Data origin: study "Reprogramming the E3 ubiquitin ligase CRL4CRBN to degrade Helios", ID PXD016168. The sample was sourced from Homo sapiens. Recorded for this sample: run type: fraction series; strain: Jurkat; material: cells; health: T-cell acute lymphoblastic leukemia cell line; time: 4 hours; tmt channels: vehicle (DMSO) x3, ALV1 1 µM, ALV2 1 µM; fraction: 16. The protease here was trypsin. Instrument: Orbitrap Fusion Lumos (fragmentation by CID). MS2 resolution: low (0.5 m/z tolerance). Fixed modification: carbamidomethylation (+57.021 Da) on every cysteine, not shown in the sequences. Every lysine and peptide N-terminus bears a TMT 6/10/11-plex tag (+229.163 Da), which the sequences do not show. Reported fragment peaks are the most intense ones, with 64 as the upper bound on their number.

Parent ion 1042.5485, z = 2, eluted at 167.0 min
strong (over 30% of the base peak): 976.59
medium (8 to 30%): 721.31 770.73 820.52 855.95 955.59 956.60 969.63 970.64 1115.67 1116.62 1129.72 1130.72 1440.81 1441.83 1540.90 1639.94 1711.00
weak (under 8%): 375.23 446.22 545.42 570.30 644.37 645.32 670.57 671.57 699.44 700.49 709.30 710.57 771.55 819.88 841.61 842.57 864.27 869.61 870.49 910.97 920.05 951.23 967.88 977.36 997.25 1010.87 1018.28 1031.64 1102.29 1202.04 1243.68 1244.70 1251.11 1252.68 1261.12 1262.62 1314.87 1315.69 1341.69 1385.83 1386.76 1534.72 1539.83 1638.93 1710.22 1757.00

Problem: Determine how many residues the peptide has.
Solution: Its length is 17 residues.

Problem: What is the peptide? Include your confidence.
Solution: VQIEAAQCPDVVVAQID
Confidence in the match: confident, 99%

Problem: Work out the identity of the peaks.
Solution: 375.23 -> y3 | 446.22 -> y4 | 545.42 -> y5 | 644.37 -> y6 | 955.59 -> y9 | 1115.67 -> y10 | 1243.68 -> y11 | 1385.83 -> y13 | 699.44 -> b4 | 770.73 -> b5 | 841.61 -> b6 | 969.63 -> b7 | 1129.72 -> b8 | 1440.81 -> b11 | 1539.83 -> b12 | 1638.93 -> b13 | 645.32 -> y6 iso1 | 771.55 -> b5 iso1 | 1386.76 -> y13 iso1

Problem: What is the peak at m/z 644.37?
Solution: Ion: y6. m/z: 644.37. Corresponds to the last 6 residues (VVAQID), charge 1+.